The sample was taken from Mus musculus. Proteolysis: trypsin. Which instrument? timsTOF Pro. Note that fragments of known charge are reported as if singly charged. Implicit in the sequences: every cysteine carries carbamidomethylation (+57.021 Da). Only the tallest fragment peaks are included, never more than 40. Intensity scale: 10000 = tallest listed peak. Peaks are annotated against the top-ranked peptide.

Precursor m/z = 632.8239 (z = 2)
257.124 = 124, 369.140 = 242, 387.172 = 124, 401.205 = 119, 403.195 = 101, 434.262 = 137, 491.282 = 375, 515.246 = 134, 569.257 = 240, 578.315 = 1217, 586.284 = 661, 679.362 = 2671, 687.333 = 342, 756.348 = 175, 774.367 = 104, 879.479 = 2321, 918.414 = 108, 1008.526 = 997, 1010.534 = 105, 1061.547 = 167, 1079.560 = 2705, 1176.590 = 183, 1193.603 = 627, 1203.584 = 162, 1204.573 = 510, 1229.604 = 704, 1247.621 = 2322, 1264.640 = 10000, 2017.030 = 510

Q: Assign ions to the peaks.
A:
m/z 257.124: b3
m/z 369.140: b4-17
m/z 401.205: int. AEK[Lactyl]
m/z 434.262: y4
m/z 491.282: y5
m/z 515.246: int. NAEK[Lactyl]
m/z 569.257: b5-17
m/z 578.315: y6
m/z 586.284: b5
m/z 679.362: y7
m/z 687.333: b6
m/z 756.348: b7-18
m/z 774.367: b7
m/z 879.479: y8
m/z 918.414: b9
m/z 1008.526: y9
m/z 1061.547: y10-18
m/z 1079.560: y10
m/z 1193.603: y11
m/z 1264.640: precursor

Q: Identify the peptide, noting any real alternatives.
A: ANAEK[Lactyl]TSGSSIK, probability 90%

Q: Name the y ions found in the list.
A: y4, y5, y6, y7, y8, y9, y10 and y11.

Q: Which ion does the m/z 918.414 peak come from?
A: m/z 918.414 is due to b9, that is, the first 9 residues (ANAEKTSGS), charge 1+.